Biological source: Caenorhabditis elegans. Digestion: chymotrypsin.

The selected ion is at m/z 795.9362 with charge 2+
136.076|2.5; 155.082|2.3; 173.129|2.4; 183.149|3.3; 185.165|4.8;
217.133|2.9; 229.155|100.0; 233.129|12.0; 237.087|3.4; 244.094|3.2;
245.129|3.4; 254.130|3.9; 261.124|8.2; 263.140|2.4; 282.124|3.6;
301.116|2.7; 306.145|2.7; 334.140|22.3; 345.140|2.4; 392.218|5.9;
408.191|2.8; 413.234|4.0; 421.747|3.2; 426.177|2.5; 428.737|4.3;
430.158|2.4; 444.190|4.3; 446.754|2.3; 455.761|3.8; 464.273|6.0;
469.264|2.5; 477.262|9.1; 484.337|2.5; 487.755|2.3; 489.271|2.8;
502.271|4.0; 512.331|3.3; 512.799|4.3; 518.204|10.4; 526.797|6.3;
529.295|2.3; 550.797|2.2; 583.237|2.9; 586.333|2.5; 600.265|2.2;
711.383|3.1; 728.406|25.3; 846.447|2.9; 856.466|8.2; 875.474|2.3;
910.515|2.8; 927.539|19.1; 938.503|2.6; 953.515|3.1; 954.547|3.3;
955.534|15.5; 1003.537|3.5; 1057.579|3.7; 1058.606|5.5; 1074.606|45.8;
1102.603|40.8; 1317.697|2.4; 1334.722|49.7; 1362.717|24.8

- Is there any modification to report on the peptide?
  The answer is no.

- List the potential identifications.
  RGKAVTDQVFPYPL (secure)

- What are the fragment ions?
  m/z 136.076: Y immonium
m/z 217.133: FP-CO internal
m/z 229.155: y(2)
m/z 233.129: PY-CO internal
m/z 244.094: DQ internal
m/z 245.129: FP internal
m/z 261.124: PY internal
m/z 345.140: TDQ internal
m/z 392.218: y(3)
m/z 408.191: FPY internal
m/z 428.737: b(8)^2
m/z 469.264: b(9)-H2O^2
m/z 484.337: a(5)
m/z 489.271: y(4)
m/z 512.331: b(5)
m/z 711.383: b(7)-NH3
m/z 728.406: b(7)
m/z 846.447: y(7)-NH3
m/z 856.466: b(8)
m/z 927.539: a(9)
m/z 938.503: b(9)-NH3
m/z 955.534: b(9)
m/z 1074.606: a(10)
m/z 1102.603: b(10)
m/z 1334.722: a(12)
m/z 1362.717: b(12)

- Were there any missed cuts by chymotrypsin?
  No site was missed.

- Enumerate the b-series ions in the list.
  b5, b7, b8, b9, b10 and b12.

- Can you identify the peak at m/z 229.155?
  The identity of the m/z 229.155 peak is y(2): the last 2 residues (PL), charge 1+.

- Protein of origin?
  Very long-chain specific acyl-CoA dehydrogenase, mitochondrial (acdh-12, Q19057), residues 48 to 61.